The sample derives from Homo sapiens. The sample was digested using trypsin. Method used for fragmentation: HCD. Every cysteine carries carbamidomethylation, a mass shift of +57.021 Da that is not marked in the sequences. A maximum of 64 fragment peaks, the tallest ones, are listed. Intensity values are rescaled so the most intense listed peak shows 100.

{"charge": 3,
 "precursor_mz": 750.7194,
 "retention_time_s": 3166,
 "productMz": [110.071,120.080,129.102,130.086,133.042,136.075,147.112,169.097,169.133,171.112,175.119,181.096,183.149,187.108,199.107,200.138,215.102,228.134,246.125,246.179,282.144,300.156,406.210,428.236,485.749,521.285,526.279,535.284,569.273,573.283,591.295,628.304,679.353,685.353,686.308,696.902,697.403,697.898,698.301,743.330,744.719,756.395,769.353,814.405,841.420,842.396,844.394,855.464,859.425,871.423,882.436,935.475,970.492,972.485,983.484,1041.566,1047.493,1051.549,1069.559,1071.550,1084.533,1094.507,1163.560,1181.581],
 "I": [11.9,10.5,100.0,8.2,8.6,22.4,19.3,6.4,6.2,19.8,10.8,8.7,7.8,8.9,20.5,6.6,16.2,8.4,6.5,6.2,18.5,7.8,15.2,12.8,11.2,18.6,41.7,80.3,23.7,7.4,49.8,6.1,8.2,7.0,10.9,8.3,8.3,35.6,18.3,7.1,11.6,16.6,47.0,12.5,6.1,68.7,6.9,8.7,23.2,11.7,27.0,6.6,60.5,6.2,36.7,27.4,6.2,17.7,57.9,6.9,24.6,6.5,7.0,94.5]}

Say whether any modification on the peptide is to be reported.
None to report.

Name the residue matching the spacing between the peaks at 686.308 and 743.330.
Here the gap is 57.022, a match for glycine (G) with its residue mass of 57.021.

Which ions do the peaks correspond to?
  147.112 y1
  246.179 y2
  406.210 y3
  569.273 y4
  769.353 y6
  882.436 y7
  983.484 y8
  1084.533 y9
  1181.581 y10
  591.295 y10^2+
  679.353 y18^3+
  215.102 b2
  686.308 b6
  743.330 b7
  842.396 b8
  970.492 b9
  485.749 b9^2+
  1069.559 b10
  535.284 b10^2+
  129.102 y1-H2O
  130.086 y1-NH3
  1051.549 b10-H2O
  526.279 b10-H2O^2+
  187.108 a2
  814.405 a8
  1041.566 a10
  744.719 precursor-H2O^3+
  171.112 int(PT-CO)
  181.096 int(PT-H2O)
  199.107 int(PT)
  282.144 int(PTT-H2O)
  300.156 int(PTT)
  133.042 Imm-C(cam)
  136.075 Imm-Y

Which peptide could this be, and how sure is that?
VDAERDGVKVPTTLAEYCVK (99%)